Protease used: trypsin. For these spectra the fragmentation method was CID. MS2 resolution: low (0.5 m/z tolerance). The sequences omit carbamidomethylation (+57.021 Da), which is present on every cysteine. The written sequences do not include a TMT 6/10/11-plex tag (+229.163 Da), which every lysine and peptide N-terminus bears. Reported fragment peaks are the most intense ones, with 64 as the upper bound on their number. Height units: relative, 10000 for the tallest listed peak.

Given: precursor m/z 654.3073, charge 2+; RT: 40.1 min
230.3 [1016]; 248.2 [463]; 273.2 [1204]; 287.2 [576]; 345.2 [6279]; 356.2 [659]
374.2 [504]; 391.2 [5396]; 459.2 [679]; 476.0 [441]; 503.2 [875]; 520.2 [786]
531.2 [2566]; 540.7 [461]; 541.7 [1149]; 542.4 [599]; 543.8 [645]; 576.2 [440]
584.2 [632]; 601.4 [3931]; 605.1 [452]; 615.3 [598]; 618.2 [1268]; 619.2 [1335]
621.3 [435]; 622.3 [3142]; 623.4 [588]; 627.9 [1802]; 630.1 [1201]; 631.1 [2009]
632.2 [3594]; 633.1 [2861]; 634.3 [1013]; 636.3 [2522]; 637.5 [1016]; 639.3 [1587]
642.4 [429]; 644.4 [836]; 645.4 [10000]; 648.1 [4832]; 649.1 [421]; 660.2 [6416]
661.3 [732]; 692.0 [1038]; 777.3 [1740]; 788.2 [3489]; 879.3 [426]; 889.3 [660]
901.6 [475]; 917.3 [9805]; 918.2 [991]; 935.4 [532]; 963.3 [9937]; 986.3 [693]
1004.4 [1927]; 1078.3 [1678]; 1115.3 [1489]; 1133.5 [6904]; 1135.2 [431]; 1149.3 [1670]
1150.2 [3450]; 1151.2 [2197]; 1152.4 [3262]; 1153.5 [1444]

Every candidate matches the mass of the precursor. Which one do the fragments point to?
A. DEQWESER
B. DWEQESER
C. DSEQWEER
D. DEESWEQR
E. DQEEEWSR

Answer B: DWEQESER.

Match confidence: 99%
Fragment assignments:
391.2,y3
520.2,y4
648.1,y5
777.3,y6
963.3,y7
345.2,b1
531.2,b2
660.2,b3
788.2,b4
917.3,b5
1004.4,b6
1133.5,b7
374.2,y3-NH3
631.1,y5-NH3
986.3,b6-H2O
503.2,a2
632.2,a3
889.3,a5
645.4,precursor-H2O++
649.1,y5 13C
661.3,b3 13C
918.2,b5 13C